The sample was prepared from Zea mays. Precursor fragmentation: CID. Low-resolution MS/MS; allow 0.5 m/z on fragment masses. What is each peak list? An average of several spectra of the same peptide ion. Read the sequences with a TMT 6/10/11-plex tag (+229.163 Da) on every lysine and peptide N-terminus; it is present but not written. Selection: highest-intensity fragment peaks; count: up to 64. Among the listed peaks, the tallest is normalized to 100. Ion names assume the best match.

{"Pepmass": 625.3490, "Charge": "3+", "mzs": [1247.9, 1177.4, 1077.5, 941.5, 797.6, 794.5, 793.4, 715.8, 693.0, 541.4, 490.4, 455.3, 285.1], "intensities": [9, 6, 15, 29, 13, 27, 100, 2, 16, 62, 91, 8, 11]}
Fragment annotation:
490.4 y3 +GGK
797.6 y6 +VAH
541.4 y8 2+ +FH
793.4 b5
1077.5 b7 +FH
1247.9 b9 +VA
693.0 b10 2+ +H
794.5 b5 isotope
Interpretation: TALYDFHVAHGGK
Reliability: fairly high, 90%
Mods: only the fixed ones | Chemical formula: C81[13C]8H134N20[15N]2O22 | Explained intensity: 86% | Backbone bonds with an ion: 4 of 12